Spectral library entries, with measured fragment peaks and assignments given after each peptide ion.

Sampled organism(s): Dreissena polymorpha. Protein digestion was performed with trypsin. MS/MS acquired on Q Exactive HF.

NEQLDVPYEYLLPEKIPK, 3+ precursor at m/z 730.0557
159.092 : 2073;
175.119 : 3147;
197.128 : 3047;
199.071 : 3415;
214.154 : 2146;
215.139 : 5024;
216.097 : 5209 a2;
226.082 : 2790 b2-H2O;
226.155 : 2119 y2-H2O;
227.103 : 1473;
228.135 : 1997;
233.128 : 4050;
240.097 : 2420;
242.150 : 2088;
243.133 : 3108;
244.092 : 3659 b2;
244.165 : 9999 y2;
258.109 : 1626;
261.123 : 4038;
289.162 : 2907;
339.167 : 1810;
353.183 : 2063;
355.197 : 6523 internal PEK;
357.175 : 2614 internal QLD;
371.192 : 3493;
372.150 : 4572 b3;
390.165 : 6518 internal PYE;
450.270 : 1656;
468.282 : 9130 internal LPEK;
489.238 : 2461;
508.290 : 1717;
553.226 : 3066 internal PYEY;
581.364 : 2961;
606.818 : 6581;
617.297 : 1719;
620.284 : 2121;
638.318 : 1737;
666.306 : 2202;
694.445 : 1705;
711.441 : 9052 y6;
734.326 : 6806;
745.422 : 2744 y12^2;
745.923 : 2920 y12^2 13C;
753.855 : 1924;
754.356 : 2119;
779.396 : 3303 internal PYEYLL;
818.373 : 1887;
824.523 : 2822 y7;
853.902 : 2932;
857.515 : 1824;
862.418 : 5297;
937.608 : 1772 y8;
965.952 : 1546;
975.506 : 2763;
1031.483 : 1761;
1100.684 : 2331 y9;
1104.544 : 4079;
1115.567 : 2189;
1229.710 : 2534 y10;
1230.697 : 1629;
1233.594 : 3498;
1246.665 : 2915;
1489.844 : 3071 y12;
1490.834 : 3310
Estimated confidence: 0.99

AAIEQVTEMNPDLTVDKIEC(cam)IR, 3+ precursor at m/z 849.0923
175.119 : 5258 y1;
178.054 : 1638;
183.114 : 1289;
186.124 : 1905;
189.087 : 2241;
210.024 : 2041;
213.087 : 2624;
215.139 : 1625;
228.135 : 1380;
231.098 : 1804;
235.072 : 1621;
235.095 : 2317;
235.118 : 1572;
240.098 : 1672;
240.137 : 1534;
242.149 : 1528;
243.134 : 1910;
256.165 : 1780 b3;
258.109 : 1683;
275.206 : 1535;
300.120 : 1832;
301.189 : 1881;
306.109 : 1324;
318.127 : 1460;
318.215 : 1815;
346.154 : 1593;
371.192 : 1669 internal IEQ;
445.243 : 2522;
447.240 : 1509;
530.336 : 1346;
558.324 : 1861;
577.275 : 2496 y4;
690.360 : 2157 y5;
711.338 : 2372;
729.887 : 7133 y12^2;
768.403 : 4440;
786.909 : 1462 y13^2;
793.314 : 1555;
818.450 : 4780 y6;
832.529 : 9999;
858.493 : 5253;
875.531 : 6425;
876.547 : 1653;
933.488 : 2053 y7;
962.407 : 1623;
967.973 : 1758;
970.597 : 1769;
993.500 : 7782;
1011.501 : 1911;
1012.522 : 1970;
1032.538 : 1998 y8;
1101.025 : 1683;
1125.506 : 2113;
1133.595 : 4401 y9;
1246.672 : 2192 y10;
1256.537 : 1648;
1322.667 : 2012;
1328.623 : 1749;
1458.760 : 9315 y12;
1533.661 : 1905
Estimated confidence: 0.99

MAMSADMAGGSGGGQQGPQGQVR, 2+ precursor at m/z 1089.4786
168.066 : 2120;
175.092 : 783 a2;
175.119 : 1952 y1;
186.075 : 1373;
203.085 : 2082 b2;
204.087 : 3564;
219.080 : 513 internal MS;
272.107 : 773 internal AMS-H2O;
274.100 : 666;
274.187 : 1313 y2;
289.103 : 323;
290.117 : 740 internal AMS;
318.111 : 518 internal ADM;
334.125 : 1008 b3;
343.144 : 1164;
361.156 : 588 internal AMSA;
366.136 : 278;
380.158 : 657;
387.134 : 516;
389.150 : 314 internal ADMA;
402.247 : 383 y3;
403.148 : 414 b4-H2O;
405.143 : 1481 internal MSAD;
421.158 : 538 b4;
458.171 : 1134;
459.267 : 2206 y4;
460.194 : 249;
476.180 : 1050;
512.198 : 319;
514.199 : 548;
531.225 : 328;
547.217 : 364;
589.209 : 1180 b6-H2O;
607.223 : 1791 b6;
633.236 : 357;
645.239 : 542;
660.246 : 519;
662.265 : 423;
678.260 : 994;
684.379 : 2333 y6;
724.376 : 482 y7-NH3;
738.262 : 334 b7;
741.400 : 4521 y7;
852.444 : 637;
869.460 : 1963 y8;
997.520 : 634 y9;
1054.536 : 981 y10;
1111.558 : 1409 y11;
1151.545 : 363 y12-NH3;
1168.582 : 3386 y12;
1255.616 : 2453 y13;
1312.638 : 2812 y14;
1351.639 : 482 y15-H2O;
1352.635 : 1126 y15-NH3;
1369.656 : 9999 y15;
1423.669 : 519 y16-NH3;
1440.694 : 5859 y16;
1571.734 : 2289 y17;
1657.893 : 404;
1669.745 : 319 y18-NH3;
1686.764 : 2203 y18;
1757.793 : 729 y19;
1759.770 : 330;
1844.823 : 583 y20
Estimated confidence: 0.99